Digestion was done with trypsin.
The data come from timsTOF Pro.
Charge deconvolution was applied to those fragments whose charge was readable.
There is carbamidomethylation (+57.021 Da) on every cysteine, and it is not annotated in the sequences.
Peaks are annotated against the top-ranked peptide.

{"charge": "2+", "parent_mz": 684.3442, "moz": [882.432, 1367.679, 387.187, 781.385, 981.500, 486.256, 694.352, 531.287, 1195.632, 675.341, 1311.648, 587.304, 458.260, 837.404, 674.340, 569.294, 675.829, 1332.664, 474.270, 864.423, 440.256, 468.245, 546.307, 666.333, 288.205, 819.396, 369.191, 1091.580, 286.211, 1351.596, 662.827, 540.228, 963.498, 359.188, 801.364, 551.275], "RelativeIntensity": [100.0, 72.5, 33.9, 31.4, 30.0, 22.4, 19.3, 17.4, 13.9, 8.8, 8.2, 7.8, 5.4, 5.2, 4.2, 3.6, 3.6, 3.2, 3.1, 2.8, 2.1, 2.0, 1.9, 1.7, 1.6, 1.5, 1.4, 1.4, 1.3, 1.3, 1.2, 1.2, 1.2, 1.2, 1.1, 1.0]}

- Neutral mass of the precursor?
  The value is 1366.674 Da, the product of (m/z − 1.00728) and 2.

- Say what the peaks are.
  288.205 = y2; 474.270 = y4; 531.287 = y5; 694.352 = y6; 781.385 = y7; 882.432 = y8; 981.500 = y9; 1195.632 = y10; 387.187 = b3; 486.256 = b4; 587.304 = b5; 674.340 = b6; 837.404 = b7; 864.423 = y8-H2O; 963.498 = y9-H2O; 468.245 = b4-H2O; 569.294 = b5-H2O; 819.396 = b7-H2O; 458.260 = a4; 675.341 = precursor-H2O 2+; 675.829 = precursor-NH3 2+; 1367.679 = precursor

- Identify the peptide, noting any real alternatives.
  1) GDK(hib)VTSYGGELR (probable)

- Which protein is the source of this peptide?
  Basement membrane-specific heparan sulfate proteoglycan core protein (Hspg2, Q05793), residues 999 to 1010.

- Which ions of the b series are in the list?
  b3, b4, b5, b6 and b7.